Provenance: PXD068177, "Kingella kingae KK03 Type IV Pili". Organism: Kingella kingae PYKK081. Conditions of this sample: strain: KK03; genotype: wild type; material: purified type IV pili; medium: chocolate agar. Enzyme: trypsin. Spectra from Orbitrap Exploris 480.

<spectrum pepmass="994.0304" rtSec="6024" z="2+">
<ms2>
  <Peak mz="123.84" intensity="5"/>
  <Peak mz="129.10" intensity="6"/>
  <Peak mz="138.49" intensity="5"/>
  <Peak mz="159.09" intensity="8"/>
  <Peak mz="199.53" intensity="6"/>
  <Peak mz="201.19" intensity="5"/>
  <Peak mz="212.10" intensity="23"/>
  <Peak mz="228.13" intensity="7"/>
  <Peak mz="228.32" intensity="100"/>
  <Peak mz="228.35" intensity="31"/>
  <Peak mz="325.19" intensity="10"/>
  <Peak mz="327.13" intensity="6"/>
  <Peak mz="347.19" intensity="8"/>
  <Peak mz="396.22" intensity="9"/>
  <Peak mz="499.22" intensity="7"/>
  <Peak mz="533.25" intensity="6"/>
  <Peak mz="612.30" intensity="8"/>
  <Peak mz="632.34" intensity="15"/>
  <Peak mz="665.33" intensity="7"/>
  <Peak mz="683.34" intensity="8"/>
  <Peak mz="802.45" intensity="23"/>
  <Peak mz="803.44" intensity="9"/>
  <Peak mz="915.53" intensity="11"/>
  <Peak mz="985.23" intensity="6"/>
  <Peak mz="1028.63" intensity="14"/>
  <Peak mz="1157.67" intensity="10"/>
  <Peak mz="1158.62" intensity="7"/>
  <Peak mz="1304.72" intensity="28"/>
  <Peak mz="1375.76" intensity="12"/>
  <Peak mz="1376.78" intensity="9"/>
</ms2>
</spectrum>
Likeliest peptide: TADPNLAFELIGLWVEAK [0.99]
Elemental formula: C93H143N21O27; Calculated monoisotopic mass: 1986.0462 Da; Taxon: Kingella kingae
Peak annotations:
y11 1304.72
y7 802.45
y5 632.34
y9 1028.63
y12 1375.76
y8 915.53
y10 1157.67
int PNL 325.19
int PNLA 396.22
immonium W 159.09
b6 612.30
y3 347.19
b7 683.34
b7-18 665.33
b5 499.22
y1-18 129.10
int DPN 327.13